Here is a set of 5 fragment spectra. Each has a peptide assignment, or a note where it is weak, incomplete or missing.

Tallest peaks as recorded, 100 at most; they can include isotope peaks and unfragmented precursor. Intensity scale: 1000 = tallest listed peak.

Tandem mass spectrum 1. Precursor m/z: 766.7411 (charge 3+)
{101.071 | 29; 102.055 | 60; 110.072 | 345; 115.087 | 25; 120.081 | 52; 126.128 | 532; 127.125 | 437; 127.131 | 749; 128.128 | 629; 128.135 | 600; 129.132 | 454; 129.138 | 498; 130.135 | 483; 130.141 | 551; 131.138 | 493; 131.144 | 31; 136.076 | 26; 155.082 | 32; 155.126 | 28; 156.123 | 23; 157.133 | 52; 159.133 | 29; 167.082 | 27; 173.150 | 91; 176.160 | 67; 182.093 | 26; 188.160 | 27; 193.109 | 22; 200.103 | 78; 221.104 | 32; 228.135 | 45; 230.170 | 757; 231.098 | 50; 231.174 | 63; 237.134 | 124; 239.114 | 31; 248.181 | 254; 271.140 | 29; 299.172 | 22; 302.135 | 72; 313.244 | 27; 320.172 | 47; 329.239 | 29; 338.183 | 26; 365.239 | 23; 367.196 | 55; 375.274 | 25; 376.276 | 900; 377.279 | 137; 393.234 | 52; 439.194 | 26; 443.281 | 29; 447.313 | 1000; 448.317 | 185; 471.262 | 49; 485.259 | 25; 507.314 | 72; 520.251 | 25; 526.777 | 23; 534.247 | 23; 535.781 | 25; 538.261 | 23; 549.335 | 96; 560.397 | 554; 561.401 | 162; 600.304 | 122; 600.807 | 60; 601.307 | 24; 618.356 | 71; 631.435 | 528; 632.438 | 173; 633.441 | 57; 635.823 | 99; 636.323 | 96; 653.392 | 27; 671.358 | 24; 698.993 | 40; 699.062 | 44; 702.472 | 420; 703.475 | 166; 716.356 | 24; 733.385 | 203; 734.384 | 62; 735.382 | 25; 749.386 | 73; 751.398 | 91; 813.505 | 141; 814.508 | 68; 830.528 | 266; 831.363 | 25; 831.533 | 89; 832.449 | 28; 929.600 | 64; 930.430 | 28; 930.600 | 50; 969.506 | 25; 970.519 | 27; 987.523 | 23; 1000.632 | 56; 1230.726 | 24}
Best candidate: (tmt)-YRS(ph)DVHTEAVQAALAK(tmt) isolated at M+1 (almost certain, 99%)
Formula: C92[13C]8H164N25[15N]2O32P
Calculated monoisotopic mass: 2296.1982 Da
Bonds covered: 13 of 15
Protein: Disco-interacting protein 2 homolog C (DIP2C, Q9Y2E4)
Neutral mass: 2297.201 Da (M+1 peak)
What each peak is: 376.276: y1; 447.313: y2; 560.397: y3; 631.435: y4; 702.472: y5; 830.528: y6; 929.600: y7; 1000.632: y8; 1230.726: y10; 393.234: b1; 549.335: b2; 831.363: b4; 930.430: b5; 534.247: b6^2; 813.505: y6-NH3; 618.356: b3-H3PO4; 733.385: b4-H3PO4; 367.196: b4-H3PO4^2; 832.449: b5-H3PO4; 969.506: b6-H3PO4; 485.259: b6-H3PO4^2; 535.781: b7-H3PO4^2; 600.304: b8-H3PO4^2; 635.823: b9-H3PO4^2; 749.386: b11-H3PO4^2; 365.239: a1; 200.103: int QA; 221.104: int HT-H2O; 228.135: int VQ; 231.098: int TE; 237.134: int VH; 239.114: int HT; 271.140: int QAA; 299.172: int AVQ; 302.135: int TEA; 320.172: int VHT-H2O; 338.183: int VHT; 439.194: int HTEA; 101.071: immonium Q; 102.055: immonium E; 110.072: immonium H; 136.076: immonium Y; 230.170: whole tag; 126.128: reporter; 127.125: reporter; 127.131: reporter; 128.128: reporter; 128.135: reporter; 129.132: reporter; 129.138: reporter; 130.135: reporter; 130.141: reporter; 131.138: reporter; 131.144: reporter; 231.174: whole tag isotope; 377.279: y1 isotope; 448.317: y2 isotope; 561.401: y3 isotope; 600.807: b8-H3PO4^2 isotope; 601.307: b8-H3PO4^2 2nd isotope; 632.438: y4 isotope; 633.441: y4 2nd isotope; 636.323: b9-H3PO4^2 isotope; 703.475: y5 isotope; 734.384: b4-H3PO4 isotope; 735.382: b4-H3PO4 2nd isotope; 814.508: y6-NH3 isotope; 831.533: y6 isotope; 930.600: y7 isotope; 970.519: b6-H3PO4 isotope

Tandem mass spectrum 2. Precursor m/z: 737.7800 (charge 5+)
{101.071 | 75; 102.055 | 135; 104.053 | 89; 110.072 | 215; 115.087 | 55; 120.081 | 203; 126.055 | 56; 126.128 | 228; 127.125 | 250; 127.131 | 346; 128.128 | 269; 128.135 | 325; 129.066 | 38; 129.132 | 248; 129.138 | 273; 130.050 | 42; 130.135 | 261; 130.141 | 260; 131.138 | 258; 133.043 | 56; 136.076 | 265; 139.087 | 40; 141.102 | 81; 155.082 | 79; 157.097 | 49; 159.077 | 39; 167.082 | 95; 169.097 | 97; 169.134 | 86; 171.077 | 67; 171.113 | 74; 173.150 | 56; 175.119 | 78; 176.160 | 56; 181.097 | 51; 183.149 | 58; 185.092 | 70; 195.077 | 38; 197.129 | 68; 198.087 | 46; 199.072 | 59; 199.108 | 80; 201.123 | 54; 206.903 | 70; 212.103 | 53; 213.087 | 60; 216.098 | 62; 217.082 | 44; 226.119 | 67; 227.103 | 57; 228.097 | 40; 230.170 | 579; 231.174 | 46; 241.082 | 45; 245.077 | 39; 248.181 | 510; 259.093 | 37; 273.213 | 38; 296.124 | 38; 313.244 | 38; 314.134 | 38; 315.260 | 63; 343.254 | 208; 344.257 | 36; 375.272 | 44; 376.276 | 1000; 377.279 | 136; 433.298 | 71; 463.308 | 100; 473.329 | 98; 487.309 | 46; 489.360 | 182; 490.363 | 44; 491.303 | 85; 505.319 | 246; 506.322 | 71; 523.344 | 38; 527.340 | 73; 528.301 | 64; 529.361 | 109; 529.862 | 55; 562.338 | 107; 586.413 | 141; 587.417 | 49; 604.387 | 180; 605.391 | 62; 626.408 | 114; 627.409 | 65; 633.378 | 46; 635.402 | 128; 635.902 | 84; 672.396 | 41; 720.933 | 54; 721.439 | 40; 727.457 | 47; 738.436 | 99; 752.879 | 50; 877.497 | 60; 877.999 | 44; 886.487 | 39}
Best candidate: no reliable match
Neutral mass: 3683.864 Da

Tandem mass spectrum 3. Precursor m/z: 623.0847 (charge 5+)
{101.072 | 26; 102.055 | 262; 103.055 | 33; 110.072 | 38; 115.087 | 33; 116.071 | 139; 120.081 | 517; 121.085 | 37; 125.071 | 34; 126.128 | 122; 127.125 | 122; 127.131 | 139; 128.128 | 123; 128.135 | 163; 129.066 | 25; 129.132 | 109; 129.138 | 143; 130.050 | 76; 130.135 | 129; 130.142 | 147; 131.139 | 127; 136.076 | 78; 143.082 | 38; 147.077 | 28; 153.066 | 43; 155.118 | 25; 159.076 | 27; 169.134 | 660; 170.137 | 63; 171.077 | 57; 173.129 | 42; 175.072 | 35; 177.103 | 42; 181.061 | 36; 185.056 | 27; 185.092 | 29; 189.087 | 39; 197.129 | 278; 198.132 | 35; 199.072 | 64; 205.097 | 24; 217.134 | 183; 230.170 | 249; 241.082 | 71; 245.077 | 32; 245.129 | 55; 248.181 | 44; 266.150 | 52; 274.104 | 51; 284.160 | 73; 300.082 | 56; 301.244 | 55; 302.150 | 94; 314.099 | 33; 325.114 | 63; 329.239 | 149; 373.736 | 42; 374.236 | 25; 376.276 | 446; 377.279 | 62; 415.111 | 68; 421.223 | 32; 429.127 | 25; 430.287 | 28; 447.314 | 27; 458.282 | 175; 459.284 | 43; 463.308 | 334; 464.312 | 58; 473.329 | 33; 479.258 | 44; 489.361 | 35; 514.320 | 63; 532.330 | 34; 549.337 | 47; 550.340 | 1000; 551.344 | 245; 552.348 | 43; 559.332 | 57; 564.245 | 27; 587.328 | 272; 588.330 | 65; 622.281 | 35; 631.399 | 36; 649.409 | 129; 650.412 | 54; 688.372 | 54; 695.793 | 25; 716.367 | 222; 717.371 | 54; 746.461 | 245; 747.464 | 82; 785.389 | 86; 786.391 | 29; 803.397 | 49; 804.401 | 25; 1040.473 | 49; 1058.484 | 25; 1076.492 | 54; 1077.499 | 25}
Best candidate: (tmt)-VEEESTGDPFGFDS(ph)DDESLPVSSK(tmt) (about even, 50%); else (tmt)-VEEESTGDPFGFDSDDES(ph)LPVSSK(tmt) (about even, 45%)
Protein: Wings apart-like protein homolog (WAPL, Q7Z5K2)
Neutral mass: 3110.387 Da
What each peak is, taking the likeliest candidate: 376.276: y1; 463.308: y2; 550.340: y3; 649.409: y4; 746.461: y5; 373.736: y5^2; 329.239: b1; 458.282: b2; 587.328: b3; 716.367: b4; 803.397: b5; 1076.492: b8; 532.330: y3-H2O; 631.399: y4-H2O; 785.389: b5-H2O; 1058.484: b8-H2O; 301.244: a1; 559.332: a3; 688.372: a4; 147.077: int SS-CO; 159.076: int TG; 169.134: int PV-CO; 171.077: int ST-H2O; 175.072: int SS; 177.103: int FG-CO; 189.087: int ST; 197.129: int PV; 205.097: int FG; 217.134: int PF-CO; 245.077: int DE; 245.129: int PF; 266.150: int PVS-H2O; 274.104: int TGD; 284.160: int PVS; 302.150: int PFG; 564.245: int PFGFD; 102.055: immonium E; 120.081: immonium F; 230.170: whole tag; 126.128: reporter; 127.125: reporter; 127.131: reporter; 128.128: reporter; 128.135: reporter; 129.132: reporter; 129.138: reporter; 130.135: reporter; 130.142: reporter; 131.139: reporter; 121.085: immonium F isotope; 170.137: int PV-CO isotope; 198.132: int PV isotope; 374.236: y5^2 isotope; 377.279: y1 isotope; 459.284: b2 isotope; 464.312: y2 isotope; 551.344: y3 isotope; 552.348: y3 2nd isotope; 588.330: b3 isotope; 650.412: y4 isotope; 717.371: b4 isotope; 747.464: y5 isotope; 786.391: b5-H2O isotope; 804.401: b5 isotope; 1077.499: b8 isotope

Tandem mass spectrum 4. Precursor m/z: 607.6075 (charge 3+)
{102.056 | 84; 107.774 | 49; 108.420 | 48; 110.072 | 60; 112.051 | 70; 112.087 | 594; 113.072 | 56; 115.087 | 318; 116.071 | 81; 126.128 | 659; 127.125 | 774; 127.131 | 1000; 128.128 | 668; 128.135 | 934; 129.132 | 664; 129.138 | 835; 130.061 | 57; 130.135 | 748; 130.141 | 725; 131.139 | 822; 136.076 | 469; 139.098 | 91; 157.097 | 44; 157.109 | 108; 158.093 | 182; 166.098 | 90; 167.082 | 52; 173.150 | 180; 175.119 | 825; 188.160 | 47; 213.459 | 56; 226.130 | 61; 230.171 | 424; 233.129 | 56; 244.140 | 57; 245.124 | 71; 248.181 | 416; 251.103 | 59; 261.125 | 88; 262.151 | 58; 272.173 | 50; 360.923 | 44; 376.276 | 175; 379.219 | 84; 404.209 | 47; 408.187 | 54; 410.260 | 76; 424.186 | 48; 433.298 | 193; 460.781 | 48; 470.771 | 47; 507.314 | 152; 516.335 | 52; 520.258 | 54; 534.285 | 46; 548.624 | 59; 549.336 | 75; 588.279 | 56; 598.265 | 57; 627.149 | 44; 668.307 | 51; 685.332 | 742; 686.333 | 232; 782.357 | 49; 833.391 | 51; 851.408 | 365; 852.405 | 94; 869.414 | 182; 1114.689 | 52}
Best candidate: (tmt)-YRRS(ph)PS(ph)PYYSR (almost certain, 99%)
Formula: C72[13C]4H116N21[15N]O26P2
Calculated monoisotopic mass: 1819.8011 Da
Precursor mass error: -0.2 ppm
Bonds covered: 5 of 10
Neutral mass: 1819.801 Da
What each peak is: 175.119: y1; 262.151: y2; 588.279: y4; 685.332: y5; 549.336: b2; 157.109: y1-H2O; 158.093: y1-NH3; 244.140: y2-H2O; 245.124: y2-NH3; 408.187: y3-NH3; 668.307: y5-NH3; 851.408: y7-H3PO4; 424.186: int PYY; 112.087: immonium R-NH3; 136.076: immonium Y; 230.171: whole tag; 126.128: reporter; 127.125: reporter; 127.131: reporter; 128.128: reporter; 128.135: reporter; 129.132: reporter; 129.138: reporter; 130.135: reporter; 130.141: reporter; 131.139: reporter; 686.333: y5 isotope; 852.405: y7-H3PO4 isotope

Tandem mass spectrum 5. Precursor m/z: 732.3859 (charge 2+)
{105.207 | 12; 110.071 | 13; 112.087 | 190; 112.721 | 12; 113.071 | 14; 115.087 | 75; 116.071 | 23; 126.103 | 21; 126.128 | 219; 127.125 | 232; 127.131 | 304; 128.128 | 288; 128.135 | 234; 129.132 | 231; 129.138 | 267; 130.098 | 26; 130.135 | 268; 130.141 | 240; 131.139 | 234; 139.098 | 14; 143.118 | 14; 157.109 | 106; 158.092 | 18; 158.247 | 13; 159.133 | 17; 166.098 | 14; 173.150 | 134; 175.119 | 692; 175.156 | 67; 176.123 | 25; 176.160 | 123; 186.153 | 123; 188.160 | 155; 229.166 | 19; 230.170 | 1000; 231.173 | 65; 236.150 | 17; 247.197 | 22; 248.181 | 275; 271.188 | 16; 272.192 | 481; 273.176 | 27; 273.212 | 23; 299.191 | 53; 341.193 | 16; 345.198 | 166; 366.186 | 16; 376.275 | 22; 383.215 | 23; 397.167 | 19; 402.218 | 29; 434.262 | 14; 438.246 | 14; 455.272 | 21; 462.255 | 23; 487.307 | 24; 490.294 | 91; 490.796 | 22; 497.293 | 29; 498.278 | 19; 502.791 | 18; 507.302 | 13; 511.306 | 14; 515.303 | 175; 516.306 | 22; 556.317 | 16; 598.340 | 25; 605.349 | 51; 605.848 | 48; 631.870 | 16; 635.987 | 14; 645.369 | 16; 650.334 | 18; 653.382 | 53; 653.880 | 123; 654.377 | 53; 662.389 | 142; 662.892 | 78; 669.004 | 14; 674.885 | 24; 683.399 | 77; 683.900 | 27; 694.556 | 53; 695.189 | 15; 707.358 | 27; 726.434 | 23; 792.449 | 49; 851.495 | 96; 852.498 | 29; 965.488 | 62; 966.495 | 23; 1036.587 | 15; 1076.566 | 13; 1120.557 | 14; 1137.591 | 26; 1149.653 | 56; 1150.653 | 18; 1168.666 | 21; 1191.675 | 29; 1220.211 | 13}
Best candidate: (tmt)-DGLPRT(ph)PSRR (more likely than not, 75%); else (tmt)-DGLPRTPS(ph)RR (less likely, 20%)
Protein: Serine/arginine repetitive matrix protein 2 (SRRM2, Q9UQ35)
Neutral mass: 1462.757 Da
What each peak is, taking the likeliest candidate: 175.119: y1; 345.198: b1; 402.218: b2; 515.303: b3; 157.109: y1-H2O; 158.092: y1-NH3; 498.278: y4-NH3; 598.340: y5-H3PO4; 511.306: y9-H3PO4^2; 497.293: b3-H2O; 851.495: b6-H3PO4; 1191.675: b9-H3PO4; 487.307: a3; 683.399: prec-H3PO4^2; 341.193: int PSR; 112.087: immonium R-NH3; 230.170: whole tag; 126.128: reporter; 127.125: reporter; 127.131: reporter; 128.128: reporter; 128.135: reporter; 129.132: reporter; 129.138: reporter; 130.135: reporter; 130.141: reporter; 131.139: reporter; 176.123: y1 isotope; 231.173: whole tag isotope; 516.306: b3 isotope; 683.900: prec-H3PO4^2 isotope; 852.498: b6-H3PO4 isotope

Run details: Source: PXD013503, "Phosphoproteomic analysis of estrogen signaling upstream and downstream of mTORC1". Sampled organism(s): Homo sapiens. Cells digested with trypsin, TMT-labelled, phosphopeptide-enriched and fractionated; LC-MS/MS on a Q Exactive. Note that the instrument was Q Exactive.